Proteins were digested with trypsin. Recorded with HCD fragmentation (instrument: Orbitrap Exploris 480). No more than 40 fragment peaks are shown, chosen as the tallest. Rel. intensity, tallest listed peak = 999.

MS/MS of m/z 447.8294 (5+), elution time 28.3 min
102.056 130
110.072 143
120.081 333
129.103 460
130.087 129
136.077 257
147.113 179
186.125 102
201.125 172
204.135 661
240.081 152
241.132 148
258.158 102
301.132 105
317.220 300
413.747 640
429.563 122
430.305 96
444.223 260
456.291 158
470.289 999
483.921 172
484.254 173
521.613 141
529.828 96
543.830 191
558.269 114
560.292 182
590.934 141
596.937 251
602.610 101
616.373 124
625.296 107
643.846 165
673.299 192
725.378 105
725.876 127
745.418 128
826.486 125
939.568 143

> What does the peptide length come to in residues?
It has 19 residues.

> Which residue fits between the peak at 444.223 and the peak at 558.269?
The residue matching the gap of 114.046 is asparagine (N), residue mass 114.043.

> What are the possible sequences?
#1 TREGNDLYHEFKEADILGK	0.99

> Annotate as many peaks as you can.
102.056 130 Imm-E
110.072 143 Imm-H
120.081 333 Imm-F
129.103 460 y1-H2O
130.087 129 y1-NH3
136.077 257 Imm-Y
147.113 179 y1
186.125 102 y2-H2O
201.125 172 ?
204.135 661 y2
240.081 152 ?
241.132 148 b2-NH3
258.158 102 b2
301.132 105 internal YH
317.220 300 y3
413.747 640 ?
429.563 122 y11^3
430.305 96 y4
444.223 260 b4
456.291 158 ?
470.289 999 ?
483.921 172 y12^3
484.254 173 y12^3 iso1
521.613 141 y13^3
529.828 96 ?
543.830 191 ?
558.269 114 b5
560.292 182 ?
590.934 141 ?
596.937 251 ?
602.610 101 b15^3
616.373 124 y6
625.296 107 ?
643.846 165 y11^2
673.299 192 b6
725.378 105 y12^2
725.876 127 y12^2 iso1
745.418 128 y7
826.486 125 ?
939.568 143 ?

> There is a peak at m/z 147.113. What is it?
The peak at m/z 147.113 is y1: the last residue (K), charge 1+.

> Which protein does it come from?
ATP synthase subunit beta (atpD, A0A4P6I4U9, Solidesulfovibrio carbinolicus), residues 193 to 211.